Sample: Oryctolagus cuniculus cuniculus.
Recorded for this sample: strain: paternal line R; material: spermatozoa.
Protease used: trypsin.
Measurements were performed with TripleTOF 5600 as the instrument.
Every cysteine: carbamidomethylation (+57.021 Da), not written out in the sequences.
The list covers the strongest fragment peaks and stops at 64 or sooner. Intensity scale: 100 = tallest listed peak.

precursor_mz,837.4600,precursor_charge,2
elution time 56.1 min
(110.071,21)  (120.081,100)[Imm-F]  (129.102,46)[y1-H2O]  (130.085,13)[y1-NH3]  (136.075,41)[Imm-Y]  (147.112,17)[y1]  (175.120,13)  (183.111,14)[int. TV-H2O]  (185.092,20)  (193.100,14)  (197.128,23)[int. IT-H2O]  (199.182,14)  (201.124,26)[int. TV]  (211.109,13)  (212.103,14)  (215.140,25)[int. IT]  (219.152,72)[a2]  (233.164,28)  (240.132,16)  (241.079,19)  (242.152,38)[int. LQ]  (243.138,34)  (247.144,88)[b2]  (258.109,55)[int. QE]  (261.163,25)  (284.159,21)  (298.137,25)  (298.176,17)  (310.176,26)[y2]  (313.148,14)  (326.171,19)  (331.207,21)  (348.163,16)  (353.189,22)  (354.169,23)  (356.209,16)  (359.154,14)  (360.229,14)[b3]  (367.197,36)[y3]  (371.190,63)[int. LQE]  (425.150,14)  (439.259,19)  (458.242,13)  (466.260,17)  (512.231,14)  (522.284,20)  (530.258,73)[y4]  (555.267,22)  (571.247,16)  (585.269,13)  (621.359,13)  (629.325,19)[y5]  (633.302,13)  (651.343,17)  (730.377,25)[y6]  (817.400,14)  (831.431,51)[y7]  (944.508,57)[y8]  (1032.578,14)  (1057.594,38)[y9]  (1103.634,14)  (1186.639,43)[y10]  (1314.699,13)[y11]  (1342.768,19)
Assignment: VFLQEIITTVYGYK (99%)
PTMs: none | Error: -1.3 ppm | Share of listed intensity explained: 60% | Bond coverage: 12 of 13 | Protein match: Zonadhesin (ZAN, P57999) | Residues: 1844-1857 | Organism: Oryctolagus cuniculus | Observed mass: 1672.905 Da | Stretches of unproven order: V1-F2